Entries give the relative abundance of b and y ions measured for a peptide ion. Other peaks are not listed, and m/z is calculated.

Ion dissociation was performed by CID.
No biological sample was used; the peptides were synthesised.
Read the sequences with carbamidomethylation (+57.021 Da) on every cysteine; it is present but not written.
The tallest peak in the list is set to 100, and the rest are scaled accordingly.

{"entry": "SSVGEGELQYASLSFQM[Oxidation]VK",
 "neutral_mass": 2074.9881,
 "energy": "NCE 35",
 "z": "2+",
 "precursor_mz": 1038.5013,
 "mz_values": [331.16, 393.22, 460.20, 517.23, 521.28, 646.27, 659.33, 668.34, 715.87, 755.38, 759.35, 780.39, 808.90, 868.46, 873.42, 887.41, 901.94, 955.49, 994.99, 1026.53, 1050.47, 1121.51, 1189.59, 1208.54, 1317.65, 1321.63, 1408.66, 1430.73, 1555.73, 1559.78, 1616.80, 1683.79, 1745.84, 1802.86, 1830.82, 1901.93, 1929.89],
 "intensity_values": [1, 9, 3, 1, 9, 6, 1, 29, 1, 100, 10, 1, 1, 34, 6, 21, 39, 98, 2, 67, 8, 24, 84, 11, 51, 25, 11, 32, 3, 5, 19, 6, 1, 1, 2, 1, 5],
 "annotation": ["b4", "y3", "b5", "b6", "y4", "b7", "y11(2+)", "y5", "y12(2+)", "y6", "b8", "y13(2+)", "y14(2+)", "y7", "y15(2+)", "b9", "y16(2+)", "y8", "y18(2+)", "y9", "b10", "b11", "y10", "b12", "y11", "b13", "b14", "y12", "b15", "y13", "y14", "b16", "y15", "y16", "b17", "y17", "b18"]}

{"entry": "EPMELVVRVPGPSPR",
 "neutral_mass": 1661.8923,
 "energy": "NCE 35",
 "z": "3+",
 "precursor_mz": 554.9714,
 "mz_values": [175.12, 227.10, 228.63, 257.14, 272.17, 305.67, 355.20, 358.14, 359.20, 433.25, 456.26, 477.76, 482.79, 487.19, 513.28, 527.29, 532.32, 588.86, 600.27, 604.33, 610.33, 652.86, 653.39, 696.37, 699.34, 709.40, 718.91, 744.90, 767.43, 798.41, 865.50, 954.51, 964.57, 1053.58],
 "intensity_values": [1, 1, 2, 1, 1, 33, 9, 1, 1, 41, 7, 1, 70, 2, 10, 10, 70, 39, 2, 1, 100, 1, 12, 1, 1, 6, 6, 1, 1, 1, 1, 1, 1, 1],
 "annotation": ["y1", "b2", "y4(2+)", "y5(2+)", "y2", "y6(2+)", "y7(2+)", "b3", "y3", "y8(2+)", "y4", "b8(2+)", "y9(2+)", "b4", "y5", "b9(2+)", "y10(2+)", "y11(2+)", "b5", "b11(2+)", "y6", "b12(2+)", "y12(2+)", "b13(2+)", "b6", "y7", "y13(2+)", "b14(2+)", "y14(2+)", "b7", "y8", "b8", "y9", "b9"]}

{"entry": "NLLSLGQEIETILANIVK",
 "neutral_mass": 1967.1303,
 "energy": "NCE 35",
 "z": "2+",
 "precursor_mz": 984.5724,
 "mz_values": [341.22, 359.27, 428.25, 473.31, 541.33, 544.35, 557.35, 598.36, 657.43, 714.41, 726.41, 770.51, 814.47, 855.46, 871.01, 871.56, 927.55, 968.54, 1000.60, 1097.58, 1113.69, 1198.63, 1242.73, 1311.72, 1370.79, 1424.80, 1427.81, 1495.84, 1540.89, 1609.88, 1627.93, 1722.96, 1741.01, 1822.03],
 "intensity_values": [10, 6, 7, 27, 7, 37, 2, 5, 55, 100, 10, 19, 12, 25, 19, 68, 10, 17, 34, 13, 35, 7, 29, 15, 20, 14, 66, 13, 15, 6, 25, 6, 3, 3],
 "annotation": ["b3", "y3", "b4", "y4", "b5", "y5", "y10(2+)", "b6", "y6", "y13(2+)", "b7", "y7", "y15(2+)", "b8", "y16(2+)", "y8", "y17(2+)", "b9", "y9", "b10", "y10", "b11", "y11", "b12", "y12", "b13", "y13", "b14", "y14", "b15", "y15", "b16", "y16", "b17"]}